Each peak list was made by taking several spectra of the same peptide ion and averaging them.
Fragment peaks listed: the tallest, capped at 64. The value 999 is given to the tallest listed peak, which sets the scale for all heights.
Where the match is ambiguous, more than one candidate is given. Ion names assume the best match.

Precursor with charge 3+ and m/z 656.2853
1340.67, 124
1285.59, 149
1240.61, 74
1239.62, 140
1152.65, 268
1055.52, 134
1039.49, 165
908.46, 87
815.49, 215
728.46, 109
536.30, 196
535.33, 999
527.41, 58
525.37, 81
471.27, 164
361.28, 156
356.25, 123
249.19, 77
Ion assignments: 361.28 is y3, 535.33 is y5, 536.30 is y5 M+1, 728.46 is b6, 815.49 is b7, 908.46 is y8-H2O, 1055.52 is y9, 1152.65 is y10, 1239.62 is y11, 1240.61 is y11 M+1, 1285.59 is b11, 1340.67 is y12
Best hit: FVDQHTSPEEDFSSADR
Match probability: 90%
Next best: none
Molecular formula: C83H119N23O33 | Stretches of unproven order: F1-H5, E9-D11, A15-R17

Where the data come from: The analysed material came from Zea mays. Frag. method: HCD. Expect fragment mass errors of up to 0.5 m/z.